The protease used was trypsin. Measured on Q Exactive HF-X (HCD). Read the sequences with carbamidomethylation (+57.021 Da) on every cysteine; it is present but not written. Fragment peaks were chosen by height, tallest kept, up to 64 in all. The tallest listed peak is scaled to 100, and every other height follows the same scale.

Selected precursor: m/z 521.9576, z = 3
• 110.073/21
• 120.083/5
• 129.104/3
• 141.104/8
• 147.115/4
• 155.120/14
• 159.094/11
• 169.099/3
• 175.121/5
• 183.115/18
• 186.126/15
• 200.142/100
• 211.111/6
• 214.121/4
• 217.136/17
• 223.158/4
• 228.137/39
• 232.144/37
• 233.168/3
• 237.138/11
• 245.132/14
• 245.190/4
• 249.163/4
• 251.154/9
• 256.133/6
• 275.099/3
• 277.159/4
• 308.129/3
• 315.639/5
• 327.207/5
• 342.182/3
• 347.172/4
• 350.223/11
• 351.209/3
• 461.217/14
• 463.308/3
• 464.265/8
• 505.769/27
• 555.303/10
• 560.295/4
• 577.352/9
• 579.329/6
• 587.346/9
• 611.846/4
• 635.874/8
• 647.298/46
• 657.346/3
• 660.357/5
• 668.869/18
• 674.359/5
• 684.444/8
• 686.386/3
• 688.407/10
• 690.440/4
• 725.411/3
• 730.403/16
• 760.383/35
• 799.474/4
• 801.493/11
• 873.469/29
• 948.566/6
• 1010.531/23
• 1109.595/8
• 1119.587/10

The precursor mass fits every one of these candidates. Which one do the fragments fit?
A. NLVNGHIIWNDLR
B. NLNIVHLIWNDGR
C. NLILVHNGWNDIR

B

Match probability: 99%
Annotated peaks: 175.121 y1+, 232.144 y2+, 347.172 y3+, 461.217 y4+, 647.298 y5+, 760.383 y6+, 873.469 y7+, 1010.531 y8+, 505.769 y8++, 1109.595 y9+, 555.303 y9++, 611.846 y10++, 668.869 y11++, 725.411 y12++, 228.137 b2+, 342.182 b3+, 315.639 y5-NH3++, 660.357 y11-NH3++, 211.111 b2-NH3+, 200.142 a2+, 223.158 internal HL-CO, 237.138 internal VH, 251.154 internal HL, 327.207 internal NIV, 350.223 internal IVH, 463.308 internal IVHL, 464.265 internal NIVH, 110.073 imm(H), 159.094 imm(W)